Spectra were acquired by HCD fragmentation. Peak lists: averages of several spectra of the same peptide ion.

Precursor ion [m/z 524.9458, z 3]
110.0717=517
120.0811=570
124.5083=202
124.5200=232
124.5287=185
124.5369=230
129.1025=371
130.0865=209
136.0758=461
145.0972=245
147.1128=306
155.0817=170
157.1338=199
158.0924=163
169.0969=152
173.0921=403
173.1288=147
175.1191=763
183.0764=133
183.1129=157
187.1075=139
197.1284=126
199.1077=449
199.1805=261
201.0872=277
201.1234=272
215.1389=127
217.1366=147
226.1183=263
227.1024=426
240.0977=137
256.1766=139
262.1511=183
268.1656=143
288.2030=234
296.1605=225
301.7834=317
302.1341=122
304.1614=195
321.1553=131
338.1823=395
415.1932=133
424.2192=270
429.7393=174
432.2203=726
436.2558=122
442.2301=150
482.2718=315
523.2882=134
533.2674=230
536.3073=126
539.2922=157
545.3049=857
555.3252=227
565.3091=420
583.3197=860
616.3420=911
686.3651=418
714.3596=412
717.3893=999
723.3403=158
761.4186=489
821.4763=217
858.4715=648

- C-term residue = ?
  R, that is, arginine.

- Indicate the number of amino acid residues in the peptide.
  14 amino acid residues.

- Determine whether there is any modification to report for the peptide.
  No modifications to list.

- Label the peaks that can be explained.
  175.1191 [y1] | 304.1614 [y2] | 432.2203 [y3] | 545.3049 [y4] | 616.3420 [y5] | 717.3893 [y6] | 201.0872 [b2] | 442.2301 [b4] | 158.0924 [y1-NH3] | 415.1932 [y3-NH3] | 183.0764 [b2-H2O] | 296.1605 [b3-H2O] | 424.2192 [b4-H2O] | 523.2882 [b5-H2O] | 173.0921 [a2] | 302.1341 [internal-VDS]

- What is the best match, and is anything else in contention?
  EALQVDSLTAIQER - 99%

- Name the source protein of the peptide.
  Thymidine kinase (tdk, P23331), residues 188 to 201.